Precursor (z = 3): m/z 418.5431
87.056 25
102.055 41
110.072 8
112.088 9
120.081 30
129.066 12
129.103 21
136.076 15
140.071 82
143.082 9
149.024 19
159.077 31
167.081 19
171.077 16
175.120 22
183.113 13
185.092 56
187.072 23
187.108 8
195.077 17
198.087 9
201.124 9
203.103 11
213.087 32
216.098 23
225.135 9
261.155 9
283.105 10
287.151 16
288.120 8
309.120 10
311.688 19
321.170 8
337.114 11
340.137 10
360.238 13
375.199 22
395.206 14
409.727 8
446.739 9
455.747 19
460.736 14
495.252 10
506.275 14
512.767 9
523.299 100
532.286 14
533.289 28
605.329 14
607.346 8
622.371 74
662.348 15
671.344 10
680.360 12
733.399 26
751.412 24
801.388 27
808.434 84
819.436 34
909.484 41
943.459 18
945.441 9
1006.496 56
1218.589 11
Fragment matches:
mz,ion
360.24,y_3
523.30,y_4
622.37,y_5
311.69,y_5(2+)
751.41,y_6
808.43,y_7
909.48,y_8
129.10,y_1-H2O
187.11,y_2-NH3
506.28,y_4-NH3
733.40,y_6-H2O
1006.50,y_9-NH3
213.09,b_2-H2O
102.06,a_1
203.10,a_2
159.08,internal-TG
187.07,internal-GE
198.09,internal-TN-H2O
216.10,internal-TN
288.12,internal-TGE
87.06,N immonium
112.09,R-NH3 immonium
136.08,Y immonium
Match: ETNTGEVYRGK (confidence 0.99)
Modifications: none; Calculated mass: 1252.6048 Da; Precursor error: +2.1 ppm; Intensity explained: 50%; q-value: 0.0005; From protein: Small nuclear ribonucleoprotein Sm D3 (SNRPD3, P62318); Protein positions: 21-31; Species: Homo sapiens; Neutral mass: 1252.607 Da; Stretches of unproven order: E1-N3, R9-K11

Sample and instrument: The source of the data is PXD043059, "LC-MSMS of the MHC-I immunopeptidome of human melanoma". organism=Homo sapiens. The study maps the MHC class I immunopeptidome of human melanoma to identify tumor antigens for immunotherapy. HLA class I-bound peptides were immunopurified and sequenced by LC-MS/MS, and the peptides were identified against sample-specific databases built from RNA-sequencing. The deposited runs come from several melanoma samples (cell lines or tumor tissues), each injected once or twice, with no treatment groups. Sample details: extract: MHC class I immunoprecipitated peptides. The peptides were measured without protease digestion. Run on orbitrap.